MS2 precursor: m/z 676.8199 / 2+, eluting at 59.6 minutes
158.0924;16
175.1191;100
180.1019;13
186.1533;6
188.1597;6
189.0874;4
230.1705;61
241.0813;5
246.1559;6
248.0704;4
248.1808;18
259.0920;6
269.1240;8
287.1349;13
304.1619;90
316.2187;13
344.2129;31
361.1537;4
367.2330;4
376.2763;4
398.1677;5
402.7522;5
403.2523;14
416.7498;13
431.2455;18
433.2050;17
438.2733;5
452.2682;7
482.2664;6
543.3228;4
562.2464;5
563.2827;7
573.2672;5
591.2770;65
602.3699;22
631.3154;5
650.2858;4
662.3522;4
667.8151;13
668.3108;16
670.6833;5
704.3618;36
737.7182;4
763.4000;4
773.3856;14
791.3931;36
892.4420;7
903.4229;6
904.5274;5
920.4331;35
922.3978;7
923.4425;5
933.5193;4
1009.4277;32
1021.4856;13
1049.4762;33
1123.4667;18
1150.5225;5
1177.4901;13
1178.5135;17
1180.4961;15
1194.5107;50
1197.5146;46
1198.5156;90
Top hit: [+229.1629]-NSC[+57.0215]ISEEER
Probability correct: 99%
Mods: a TMT 6/10/11-plex tag on the N-terminus and carbamidomethylation on C3
Theoretical neutral mass: 1351.6241 Da
Mass error: +0.9 ppm
Explained intensity: 64%
Source protein: Ras GTPase-activating-like protein IQGAP2 (IQGAP2, Q13576)
Location: 274-282
Order taken from the database: none
Fragment ions:
158.0924;16 <y1-NH3>
175.1191;100 <y1>
180.1019;13 <n/a>
186.1533;6 <n/a>
188.1597;6 <n/a>
189.0874;4 <n/a>
230.1705;61 <tag ion>
241.0813;5 <internal EE-H2O>
246.1559;6 <n/a>
248.0704;4 <internal SC[+57.0215]>
248.1808;18 <n/a>
259.0920;6 <internal EE>
269.1240;8 <n/a>
287.1349;13 <y2-NH3>
304.1619;90 <y2>
316.2187;13 <a1>
344.2129;31 <b1>
361.1537;4 <internal SC[+57.0215]I>
367.2330;4 <n/a>
376.2763;4 <n/a>
398.1677;5 <n/a>
402.7522;5 <n/a>
403.2523;14 <a2>
416.7498;13 <n/a>
431.2455;18 <b2>
433.2050;17 <y3>
438.2733;5 <n/a>
452.2682;7 <n/a>
482.2664;6 <n/a>
543.3228;4 <n/a>
562.2464;5 <y4>
563.2827;7 <a3>
573.2672;5 <b3-H2O>
591.2770;65 <b3>
602.3699;22 <n/a>
631.3154;5 <n/a>
650.2858;4 <n/a>
662.3522;4 <n/a>
667.8151;13 <precursor-H2O^2>
668.3108;16 <precursor-NH3^2>
670.6833;5 <n/a>
704.3618;36 <b4>
737.7182;4 <n/a>
763.4000;4 <a5>
773.3856;14 <b5-H2O>
791.3931;36 <b5>
892.4420;7 <a6>
903.4229;6 <n/a>
904.5274;5 <n/a>
920.4331;35 <b6>
922.3978;7 <y7>
923.4425;5 <n/a>
933.5193;4 <n/a>
1009.4277;32 <y8>
1021.4856;13 <a7>
1049.4762;33 <b7>
1123.4667;18 <n/a>
1150.5225;5 <a8>
1177.4901;13 <n/a>
1178.5135;17 <b8>
1180.4961;15 <n/a>
1194.5107;50 <n/a>
1197.5146;46 <n/a>
1198.5156;90 <n/a>

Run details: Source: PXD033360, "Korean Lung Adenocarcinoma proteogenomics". The sample is from Homo sapiens. Recorded for this sample: material: lung tissue; clinical group: never-smoker lung adenocarcinoma without EGFR or ALK alteration; extract: tryptic peptides, high-pH reversed-phase fraction, global proteome; fraction: 12. The digest was prepared with trypsin. Instrument: Q Exactive (fragmentation by HCD).